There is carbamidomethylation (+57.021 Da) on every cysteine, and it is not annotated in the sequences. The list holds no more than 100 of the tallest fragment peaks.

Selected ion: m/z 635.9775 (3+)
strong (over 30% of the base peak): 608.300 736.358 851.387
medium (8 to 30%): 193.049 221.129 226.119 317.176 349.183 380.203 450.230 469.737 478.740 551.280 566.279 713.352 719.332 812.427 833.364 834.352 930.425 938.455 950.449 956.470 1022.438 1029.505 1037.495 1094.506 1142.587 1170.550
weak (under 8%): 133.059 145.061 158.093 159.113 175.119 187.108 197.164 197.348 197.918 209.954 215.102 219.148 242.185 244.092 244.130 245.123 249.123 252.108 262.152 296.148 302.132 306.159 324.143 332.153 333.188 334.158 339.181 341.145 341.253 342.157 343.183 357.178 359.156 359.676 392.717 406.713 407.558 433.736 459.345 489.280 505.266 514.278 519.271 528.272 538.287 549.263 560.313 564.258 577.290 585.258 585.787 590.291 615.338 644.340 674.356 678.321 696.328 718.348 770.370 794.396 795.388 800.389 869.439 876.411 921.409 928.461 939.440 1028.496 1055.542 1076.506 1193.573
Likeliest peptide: KNHWFVGSVDQGTTSSR (prob. 0.99)
Calculated mass: 1904.9129 Da | Precursor error: -1.2 ppm | Bond coverage: 14 of 16 | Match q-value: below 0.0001 | Protein: glycerol kinase (SMACR_07929, A0A8S8ZG66) | Location: 58-74 | Order not fixed by the main ion series: K1-H3
Peaks accounted for: int GS = 145.061, y(1)-NH3 = 158.093, int SV-CO = 159.113, y(1) = 175.119, int SV = 187.108, int VD = 215.102, b(2)-NH3 = 226.119, int DQ = 244.092, int VGS = 244.130, y(2)-NH3 = 245.123, int NH = 252.108, y(2) = 262.152, int HW-CO = 296.148, int SVD = 302.132, int HW = 324.143, y(3)-NH3 = 332.153, y(3) = 349.183, b(5)++ = 357.178, int GSVD = 359.156, y(7)-H2O++ = 359.676, b(3) = 380.203, b(6)++ = 406.713, y(4) = 450.230, b(8)-H2O++ = 469.737, b(8)++ = 478.740, b(9)-H2O++ = 519.271, b(9)++ = 528.272, a(4) = 538.287, b(4)-NH3 = 549.263, y(5) = 551.280, b(4) = 566.279, int NHWF = 585.258, b(10)++ = 585.787, y(6)-H2O = 590.291, y(6) = 608.300, b(12)++ = 678.321, b(5)-NH3 = 696.328, b(5) = 713.352, y(7)-H2O = 718.348, y(7)-NH3 = 719.332, y(7) = 736.358, b(14)-H2O++ = 770.370, b(6)-NH3 = 795.388, b(6) = 812.427, y(8)-H2O = 833.364, y(8)-NH3 = 834.352, y(8) = 851.387, b(7) = 869.439, b(8)-H2O = 938.455, b(8)-NH3 = 939.440, y(9) = 950.449, b(8) = 956.470, y(10) = 1037.495, b(9) = 1055.542, y(11)-H2O = 1076.506, y(11) = 1094.506, y(12) = 1193.573

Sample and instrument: Sample source (organism): Sordaria macrospora. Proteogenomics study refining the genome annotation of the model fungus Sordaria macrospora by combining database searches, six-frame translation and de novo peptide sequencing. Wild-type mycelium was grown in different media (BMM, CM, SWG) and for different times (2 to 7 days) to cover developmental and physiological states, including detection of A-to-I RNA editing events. Conditions of this sample: strain: R19027 (wild type); genotype: wild type; genome: PRJNA391581; material: mycelium; time: 7 days; medium: BMM liquid medium; method: trypsin digestion, pH 8. Enzyme used for proteolysis: trypsin.